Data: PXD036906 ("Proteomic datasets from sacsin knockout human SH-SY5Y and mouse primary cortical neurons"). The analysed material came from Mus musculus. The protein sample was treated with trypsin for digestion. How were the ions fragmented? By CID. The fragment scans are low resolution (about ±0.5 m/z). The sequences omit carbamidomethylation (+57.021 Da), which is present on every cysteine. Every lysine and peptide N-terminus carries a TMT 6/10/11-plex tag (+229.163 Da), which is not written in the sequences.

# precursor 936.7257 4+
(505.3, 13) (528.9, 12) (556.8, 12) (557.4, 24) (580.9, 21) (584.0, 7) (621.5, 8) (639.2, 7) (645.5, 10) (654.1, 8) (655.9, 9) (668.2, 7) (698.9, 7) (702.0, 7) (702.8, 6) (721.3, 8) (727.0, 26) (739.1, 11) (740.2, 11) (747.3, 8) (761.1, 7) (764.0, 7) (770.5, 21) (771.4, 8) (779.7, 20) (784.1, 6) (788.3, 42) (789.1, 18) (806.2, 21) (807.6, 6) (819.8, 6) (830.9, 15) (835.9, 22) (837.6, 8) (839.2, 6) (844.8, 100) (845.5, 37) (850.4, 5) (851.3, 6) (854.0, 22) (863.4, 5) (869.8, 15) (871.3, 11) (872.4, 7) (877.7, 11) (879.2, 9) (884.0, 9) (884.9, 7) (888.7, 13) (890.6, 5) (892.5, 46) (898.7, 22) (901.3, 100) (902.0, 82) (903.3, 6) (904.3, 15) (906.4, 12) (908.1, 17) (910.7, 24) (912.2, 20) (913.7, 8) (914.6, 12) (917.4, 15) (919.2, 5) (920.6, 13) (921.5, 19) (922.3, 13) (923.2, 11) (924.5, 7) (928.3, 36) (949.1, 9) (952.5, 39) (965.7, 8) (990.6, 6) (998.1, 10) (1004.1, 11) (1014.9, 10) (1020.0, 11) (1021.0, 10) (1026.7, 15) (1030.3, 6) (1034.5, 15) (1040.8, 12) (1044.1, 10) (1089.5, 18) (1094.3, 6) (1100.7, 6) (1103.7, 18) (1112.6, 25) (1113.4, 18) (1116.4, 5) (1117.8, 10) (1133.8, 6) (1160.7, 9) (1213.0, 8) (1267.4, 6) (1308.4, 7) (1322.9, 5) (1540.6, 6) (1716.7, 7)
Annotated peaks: 1112.6 y10; 556.8 y10++; 869.8 y16++; 898.7 y17++ +G; 784.1 b6; 912.2 b7 +Q; 910.7 b17++; 902.0 b17-H2O++; 1113.4 y10 isotope
Proposed sequence: EGTPGLQDSPVAASPALQGPDPTSEPEPEVVVTSR
Assignment confidence: 0.90
PTMs: only the fixed ones | Elemental formula: C158[13C]4H260N41[15N]O59 | Calculated monoisotopic mass: 3742.8740 Da | Precursor mass error: -0.1 ppm | Explained intensity: 15% | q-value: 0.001 | Source protein: NAC-alpha domain-containing protein 1 (Nacad, Q5SWP3) | Residues: 730-764 | Taxon: Mus musculus | Residues whose order the peaks leave open: E1-L6, D8-L17, P20-E25, P26-R35